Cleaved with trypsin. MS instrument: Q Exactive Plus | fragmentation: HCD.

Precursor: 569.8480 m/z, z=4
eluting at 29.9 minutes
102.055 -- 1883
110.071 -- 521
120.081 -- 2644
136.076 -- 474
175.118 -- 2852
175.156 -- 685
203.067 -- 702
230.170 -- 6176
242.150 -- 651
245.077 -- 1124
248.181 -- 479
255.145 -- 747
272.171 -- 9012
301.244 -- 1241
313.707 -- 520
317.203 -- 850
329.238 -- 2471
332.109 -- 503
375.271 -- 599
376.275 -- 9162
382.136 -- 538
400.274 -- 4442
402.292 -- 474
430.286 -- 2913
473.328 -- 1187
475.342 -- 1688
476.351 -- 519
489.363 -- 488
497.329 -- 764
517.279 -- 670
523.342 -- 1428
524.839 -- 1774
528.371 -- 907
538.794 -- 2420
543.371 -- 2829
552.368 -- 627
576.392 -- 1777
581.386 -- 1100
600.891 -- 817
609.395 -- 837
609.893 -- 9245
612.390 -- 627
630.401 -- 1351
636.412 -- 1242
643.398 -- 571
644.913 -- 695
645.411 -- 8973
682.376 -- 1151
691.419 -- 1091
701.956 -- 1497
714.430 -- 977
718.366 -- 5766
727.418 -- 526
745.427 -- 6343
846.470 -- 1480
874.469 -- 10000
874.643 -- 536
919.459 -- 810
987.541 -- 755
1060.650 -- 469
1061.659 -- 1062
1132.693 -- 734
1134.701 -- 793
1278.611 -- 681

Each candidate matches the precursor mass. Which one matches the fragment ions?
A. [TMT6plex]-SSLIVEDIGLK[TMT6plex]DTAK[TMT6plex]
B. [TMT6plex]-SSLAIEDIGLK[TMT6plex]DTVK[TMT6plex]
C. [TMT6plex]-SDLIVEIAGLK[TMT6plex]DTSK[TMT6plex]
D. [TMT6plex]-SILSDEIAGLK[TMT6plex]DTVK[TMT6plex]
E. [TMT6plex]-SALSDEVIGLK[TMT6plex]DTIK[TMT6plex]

Option D: [TMT6plex]-SILSDEIAGLK[TMT6plex]DTVK[TMT6plex].

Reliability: 99%
What each peak is: 874.47 -> b6, 609.89 -> y7 2+, 376.28 -> y1, 645.41 -> y8 2+, 745.43 -> b5, 230.17 -> tag ion, 430.29 -> b2, 543.37 -> b3, 102.06 -> immonium E, 576.39 -> y3, 524.84 -> y5 2+, 475.34 -> y2, 701.96 -> y9 2+, 846.47 -> a6, 630.40 -> b4, 636.41 -> y8-H2O 2+, 245.08 -> internal-DE, 581.39 -> y6 2+, 691.42 -> y4, 528.37 -> internal-GLK[TMT6plex], 317.20 -> b1, 600.89 -> y7-H2O 2+, 203.07 -> internal-SD, 242.15 -> internal-IAG, 612.39 -> b4-H2O, 643.40 -> internal-GLK[TMT6plex]D, 727.42 -> b5-H2O, 332.11 -> internal-SDE, 402.29 -> a2